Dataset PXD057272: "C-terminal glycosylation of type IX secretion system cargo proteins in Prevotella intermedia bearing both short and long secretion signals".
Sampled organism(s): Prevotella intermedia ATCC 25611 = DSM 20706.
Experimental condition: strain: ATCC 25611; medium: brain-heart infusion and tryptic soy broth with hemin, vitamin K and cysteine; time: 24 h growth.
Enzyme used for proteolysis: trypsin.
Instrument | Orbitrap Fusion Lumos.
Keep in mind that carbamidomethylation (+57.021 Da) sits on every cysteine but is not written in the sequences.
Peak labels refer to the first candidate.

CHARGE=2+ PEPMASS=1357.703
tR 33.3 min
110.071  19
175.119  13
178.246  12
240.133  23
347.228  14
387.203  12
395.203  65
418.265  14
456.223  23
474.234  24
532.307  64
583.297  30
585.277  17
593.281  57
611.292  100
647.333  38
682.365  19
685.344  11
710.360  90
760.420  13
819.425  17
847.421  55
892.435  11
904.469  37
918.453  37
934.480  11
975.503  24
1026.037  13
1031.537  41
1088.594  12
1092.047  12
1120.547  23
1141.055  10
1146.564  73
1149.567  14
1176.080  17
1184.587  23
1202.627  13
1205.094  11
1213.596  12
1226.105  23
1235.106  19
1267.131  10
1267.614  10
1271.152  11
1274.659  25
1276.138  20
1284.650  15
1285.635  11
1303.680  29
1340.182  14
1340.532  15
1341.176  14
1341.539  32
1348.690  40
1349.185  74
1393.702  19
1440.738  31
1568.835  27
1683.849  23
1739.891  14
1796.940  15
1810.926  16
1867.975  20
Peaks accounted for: 347.23 y3 +TVK; 418.27 y4 +A; 532.31 y5 +N; 647.33 y6 +D; 760.42 y7 +I; 904.47 y9 +GS; 975.50 y10 +A; 1088.59 y11 +L; 1202.63 y12 +N; 1303.68 y13 +T; 1440.74 y14 +H; 1568.84 y15 +K; 1683.85 y16 +D; 1796.94 y17 +I; 240.13 b2 +[Delta:H(2)C(2)]-VN; 387.20 b3 +F; 474.23 b4 +S; 611.29 b5 +H; 710.36 b6 +V; 847.42 b7 +H; 918.45 b8 +A; 1031.54 b9 +I; 1146.56 b10 +D; 1274.66 b11 +K; 1739.89 b15; 1810.93 b16 +A; 934.48 b17++ +G; 1092.05 b20++ +SID; 1184.59 b22++ +NA; 1235.11 b23++ +T; 1284.65 b24++ +V; 456.22 b4-H2O; 593.28 b5-H2O; 1393.70 b12-H2O; 1176.08 b22-NH3++; 1226.11 b23-H2O++; 1276.14 b24-NH3++; 583.30 a5; 682.37 a6; 819.43 a7; 1348.69 p-H2O++; 1349.19 p-NH3++; 110.07 immonium H
Possible sequences:
* [Delta:H(2)C(2)]-VNFSHVHAIDKHTNLAGSIDNATVK - 90%
Modified residues: an acetaldehyde adduct on the N-terminus | Matched intensity: 79% | Backbone bonds with an ion: 23 of 24 | Measured neutral mass: 2713.391 Da